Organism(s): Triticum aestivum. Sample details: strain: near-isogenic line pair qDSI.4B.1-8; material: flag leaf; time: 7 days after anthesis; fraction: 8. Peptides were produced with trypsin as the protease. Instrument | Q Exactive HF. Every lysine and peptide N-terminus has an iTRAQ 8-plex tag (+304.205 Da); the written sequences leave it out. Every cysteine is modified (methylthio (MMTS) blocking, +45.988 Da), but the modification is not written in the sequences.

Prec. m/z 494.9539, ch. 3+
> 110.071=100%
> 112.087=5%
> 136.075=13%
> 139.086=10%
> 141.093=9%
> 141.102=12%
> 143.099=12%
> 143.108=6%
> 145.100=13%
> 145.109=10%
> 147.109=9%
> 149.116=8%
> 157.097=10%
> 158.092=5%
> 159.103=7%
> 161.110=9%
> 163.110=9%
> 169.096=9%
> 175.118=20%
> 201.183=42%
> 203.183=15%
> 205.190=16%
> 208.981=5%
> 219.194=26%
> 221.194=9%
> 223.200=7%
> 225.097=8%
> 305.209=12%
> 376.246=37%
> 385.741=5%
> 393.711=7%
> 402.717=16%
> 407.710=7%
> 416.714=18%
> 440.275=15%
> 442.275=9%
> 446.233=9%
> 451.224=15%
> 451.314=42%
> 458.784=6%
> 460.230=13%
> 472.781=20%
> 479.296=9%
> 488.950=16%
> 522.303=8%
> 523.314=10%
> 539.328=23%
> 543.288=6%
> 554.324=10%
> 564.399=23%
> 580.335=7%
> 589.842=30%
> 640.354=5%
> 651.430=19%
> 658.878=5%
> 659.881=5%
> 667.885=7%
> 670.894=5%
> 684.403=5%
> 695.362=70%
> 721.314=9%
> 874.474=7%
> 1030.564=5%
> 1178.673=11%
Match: AFGDHSLK (confidence 0.99)
PTMs: only the fixed ones
Calculated monoisotopic mass: 1481.8452 Da
Mass error: -3.6 ppm
Precursor neutral mass: 1481.840 Da
Labelled peaks:
> 110.071=100% <H immonium>
> 112.087=5% <n/a>
> 136.075=13% <n/a>
> 139.086=10% <n/a>
> 141.093=9% <n/a>
> 141.102=12% <n/a>
> 143.099=12% <n/a>
> 143.108=6% <n/a>
> 145.100=13% <n/a>
> 145.109=10% <n/a>
> 147.109=9% <n/a>
> 149.116=8% <n/a>
> 157.097=10% <n/a>
> 158.092=5% <n/a>
> 159.103=7% <n/a>
> 161.110=9% <n/a>
> 163.110=9% <n/a>
> 169.096=9% <n/a>
> 175.118=20% <n/a>
> 201.183=42% <n/a>
> 203.183=15% <n/a>
> 205.190=16% <n/a>
> 208.981=5% <n/a>
> 219.194=26% <n/a>
> 221.194=9% <n/a>
> 223.200=7% <n/a>
> 225.097=8% <internal HS>
> 305.209=12% <cleaved tag>
> 376.246=37% <b1>
> 385.741=5% <y4-H2O^2>
> 393.711=7% <n/a>
> 402.717=16% <n/a>
> 407.710=7% <b5-H2O^2>
> 416.714=18% <b5^2>
> 440.275=15% <n/a>
> 442.275=9% <n/a>
> 446.233=9% <n/a>
> 451.224=15% <b6-H2O^2>
> 451.314=42% <y1>
> 458.784=6% <n/a>
> 460.230=13% <b6^2>
> 472.781=20% <n/a>
> 479.296=9% <n/a>
> 488.950=16% <p-H2O^3>
> 522.303=8% <n/a>
> 523.314=10% <b2>
> 539.328=23% <n/a>
> 543.288=6% <n/a>
> 554.324=10% <n/a>
> 564.399=23% <y2>
> 580.335=7% <b3>
> 589.842=30% <n/a>
> 640.354=5% <n/a>
> 651.430=19% <y3>
> 658.878=5% <n/a>
> 659.881=5% <n/a>
> 667.885=7% <n/a>
> 670.894=5% <n/a>
> 684.403=5% <n/a>
> 695.362=70% <b4>
> 721.314=9% <n/a>
> 874.474=7% <n/a>
> 1030.564=5% <n/a>
> 1178.673=11% <n/a>